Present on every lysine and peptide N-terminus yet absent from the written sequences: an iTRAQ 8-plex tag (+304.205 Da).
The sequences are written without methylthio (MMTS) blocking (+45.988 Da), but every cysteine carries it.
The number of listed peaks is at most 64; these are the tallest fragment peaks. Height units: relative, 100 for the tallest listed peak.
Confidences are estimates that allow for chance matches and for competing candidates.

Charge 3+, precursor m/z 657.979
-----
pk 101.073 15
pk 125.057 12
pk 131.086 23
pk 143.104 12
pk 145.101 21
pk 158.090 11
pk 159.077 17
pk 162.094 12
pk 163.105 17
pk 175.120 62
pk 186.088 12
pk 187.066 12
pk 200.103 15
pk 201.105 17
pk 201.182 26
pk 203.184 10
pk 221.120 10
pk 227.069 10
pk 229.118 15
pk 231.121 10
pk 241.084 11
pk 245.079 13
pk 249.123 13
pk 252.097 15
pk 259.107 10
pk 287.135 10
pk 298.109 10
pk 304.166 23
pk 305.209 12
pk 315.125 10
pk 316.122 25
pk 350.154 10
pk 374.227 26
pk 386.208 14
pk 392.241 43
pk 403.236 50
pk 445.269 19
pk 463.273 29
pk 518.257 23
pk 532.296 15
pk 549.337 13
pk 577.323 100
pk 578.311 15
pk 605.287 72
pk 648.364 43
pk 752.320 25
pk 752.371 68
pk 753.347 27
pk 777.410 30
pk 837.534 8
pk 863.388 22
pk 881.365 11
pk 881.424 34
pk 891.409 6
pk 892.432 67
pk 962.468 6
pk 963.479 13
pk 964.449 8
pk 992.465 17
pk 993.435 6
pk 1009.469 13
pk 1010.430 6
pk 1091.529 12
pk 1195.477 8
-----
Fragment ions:
175.120 y1 +R
304.166 y2 +E
403.236 y3 +V
518.257 y4 +D
605.287 y5 +S
752.371 y6 +F
1009.469 y8 +QE
392.241 b1 +S
463.273 b2 +A
577.323 b3 +N
648.364 b4 +A
777.410 b5 +E
892.432 b6 +D
963.479 b7 +A
1091.529 b8 +Q
158.090 y1-NH3
287.135 y2-NH3
386.208 y3-NH3
863.388 y7-H2O
445.269 b2-H2O
549.337 a3
186.088 internal AN
200.103 internal AQ
227.069 internal ED-H2O
229.118 internal VE
245.079 internal ED
First choice: SANAEDAQEFSDVER
Probability: 99%
PTMs: only the fixed ones; Matched intensity: 59%; Protein: Protein S100-A14 (S100A14, Q9HCY8); Stretches of unproven order: none

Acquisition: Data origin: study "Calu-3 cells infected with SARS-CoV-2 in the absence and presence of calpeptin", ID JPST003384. The specimen is from Homo sapiens. The digestion used trypsin. The mass spectrometer was TripleTOF 5600.